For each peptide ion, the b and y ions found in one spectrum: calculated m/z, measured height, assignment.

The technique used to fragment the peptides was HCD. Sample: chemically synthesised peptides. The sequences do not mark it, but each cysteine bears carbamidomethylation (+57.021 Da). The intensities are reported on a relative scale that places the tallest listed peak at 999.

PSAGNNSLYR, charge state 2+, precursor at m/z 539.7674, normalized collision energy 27
175.119; 106 [y(1)] / 185.092; 424 [b(2)] / 256.129; 113 [b(3)] / 313.151; 55 [b(4)] / 338.182; 102 [y(2)]
383.696; 5 [y(6)++] / 412.206; 14 [y(7)++] / 427.194; 29 [b(5)] / 447.725; 40 [y(8)++] / 451.266; 59 [y(3)]
491.241; 61 [y(9)++] / 538.298; 153 [y(4)] / 541.237; 25 [b(6)] / 628.269; 10 [b(7)] / 652.341; 145 [y(5)]
741.353; 17 [b(8)] / 766.384; 134 [y(6)] / 823.406; 505 [y(7)] / 894.443; 905 [y(8)] / 904.416; 24 [b(9)]
981.475; 999 [y(9)]

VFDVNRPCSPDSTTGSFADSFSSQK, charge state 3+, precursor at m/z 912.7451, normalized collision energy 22
147.113; 79 [y(1)] / 247.144; 330 [b(2)] / 275.171; 54 [y(2)] / 362.203; 100 [y(3)] / 449.235; 229 [y(4)]
461.239; 110 [b(4)] / 508.738; 63 [y(9)++] / 538.253; 71 [b(9)++] / 552.254; 42 [y(10)++] / 575.282; 50 [b(5)]
580.765; 46 [y(11)++] / 596.304; 103 [y(5)] / 631.288; 246 [y(12)++] / 644.293; 125 [b(11)++] / 681.812; 70 [y(13)++]
683.336; 247 [y(6)] / 687.809; 156 [b(12)++] / 725.328; 64 [y(14)++] / 731.383; 390 [b(6)] / 738.333; 191 [b(13)++]
788.857; 268 [b(14)++] / 798.363; 556 [y(7)] / 817.367; 218 [b(15)++] / 828.436; 19 [b(7)] / 831.368; 311 [y(16)++]
860.883; 290 [b(16)++] / 869.400; 999 [y(8)] / 874.884; 113 [y(17)++] / 934.418; 134 [b(17)++] / 969.936; 177 [b(18)++]
988.467; 129 [b(8)] / 1003.426; 229 [y(19)++] / 1016.468; 535 [y(9)] / 1027.450; 96 [b(19)++] / 1070.966; 29 [b(20)++]
1075.499; 287 [b(9)] / 1081.476; 95 [y(20)++] / 1103.500; 393 [y(10)] / 1138.498; 267 [y(21)++] / 1144.500; 28 [b(21)++]
1160.522; 861 [y(11)] / 1188.016; 146 [b(22)++] / 1188.032; 146 [y(22)++] / 1245.546; 484 [y(23)++] / 1261.570; 410 [y(12)]
1287.579; 108 [b(11)] / 1295.561; 32 [b(24)++] / 1319.080; 86 [y(24)++] / 1362.617; 81 [y(13)] / 1374.611; 77 [b(12)]
1449.649; 46 [y(14)] / 1475.658; 96 [b(13)] / 1576.706; 33 [b(14)] / 1633.728; 31 [b(15)]

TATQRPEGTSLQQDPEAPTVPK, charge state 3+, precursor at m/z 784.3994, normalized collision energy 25
147.113; 23 [y(1)] / 173.092; 97 [b(2)] / 244.166; 623 [y(2)] / 271.171; 5 [y(5)++] / 274.140; 26 [b(3)]
343.234; 26 [y(3)] / 402.198; 16 [b(4)] / 419.737; 436 [y(8)++] / 471.736; 19 [b(9)++] / 477.251; 48 [y(9)++]
515.252; 85 [b(10)++] / 541.280; 77 [y(10)++] / 541.334; 276 [y(5)] / 558.299; 239 [b(5)] / 571.794; 120 [b(11)++]
605.309; 102 [y(11)++] / 612.372; 117 [y(6)] / 635.823; 303 [b(12)++] / 655.352; 7 [b(6)] / 661.851; 20 [y(12)++]
699.852; 190 [b(13)++] / 741.414; 57 [y(7)] / 755.891; 4 [y(14)++] / 757.366; 334 [b(14)++] / 784.395; 303 [b(7)]
784.402; 303 [y(15)++] / 805.892; 10 [b(15)++] / 838.467; 999 [y(8)] / 841.416; 47 [b(8)] / 870.413; 41 [b(16)++]
897.449; 77 [y(17)++] / 905.932; 100 [b(17)++] / 942.464; 128 [b(9)] / 953.494; 447 [y(9)] / 975.500; 28 [y(18)++]
1004.982; 12 [b(19)++] / 1029.496; 165 [b(10)] / 1039.529; 16 [y(19)++] / 1054.516; 66 [b(20)++] / 1081.552; 330 [y(10)]
1090.053; 67 [y(20)++] / 1125.572; 16 [y(21)++] / 1142.580; 310 [b(11)] / 1209.611; 99 [y(11)] / 1270.639; 164 [b(12)]
1398.697; 36 [b(13)] / 1409.727; 7 [y(13)] / 1513.724; 130 [b(14)] / 1739.819; 6 [b(16)] / 1810.857; 12 [b(17)]

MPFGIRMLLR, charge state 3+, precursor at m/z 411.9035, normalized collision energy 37
175.119; 723 [y(1)] / 288.203; 73 [y(2)] / 401.287; 89 [y(3)] / 429.771; 400 [y(7)++] / 503.305; 999 [y(8)++]
532.328; 178 [y(4)] / 551.831; 728 [y(9)++]